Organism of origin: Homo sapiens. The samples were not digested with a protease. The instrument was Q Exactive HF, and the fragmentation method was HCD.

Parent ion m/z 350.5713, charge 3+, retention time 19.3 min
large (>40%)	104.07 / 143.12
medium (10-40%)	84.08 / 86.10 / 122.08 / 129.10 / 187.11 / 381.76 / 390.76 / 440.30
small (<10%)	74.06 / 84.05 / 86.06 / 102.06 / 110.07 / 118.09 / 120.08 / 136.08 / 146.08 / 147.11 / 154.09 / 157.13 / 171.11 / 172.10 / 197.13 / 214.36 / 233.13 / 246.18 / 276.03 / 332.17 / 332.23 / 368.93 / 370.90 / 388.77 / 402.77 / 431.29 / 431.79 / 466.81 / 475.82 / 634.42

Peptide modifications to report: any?
None to report.

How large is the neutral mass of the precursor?
In daltons, 1048.692, from (m/z − 1.00728) × 3.

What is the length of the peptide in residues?
9 amino acid residues.

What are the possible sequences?
GLVKRLHKV
ID confidence: 99%
Competing matches: none found

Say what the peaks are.
* 118.09 = y1
* 246.18 = y2
* 390.76 = y6^2
* 440.30 = y7^2
* 171.11 = b2
* 402.77 = b7^2
* 466.81 = b8^2
* 431.79 = y7-NH3^2
* 143.12 = a2
* 84.08 = imm K-NH3
* 86.10 = imm L/I
* 110.07 = imm H

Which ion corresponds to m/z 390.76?
The peak at m/z 390.76 is the ion y6^2, which here means the last 6 residues (KRLHKV), charge 2+.

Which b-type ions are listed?
b2, b7 and b8.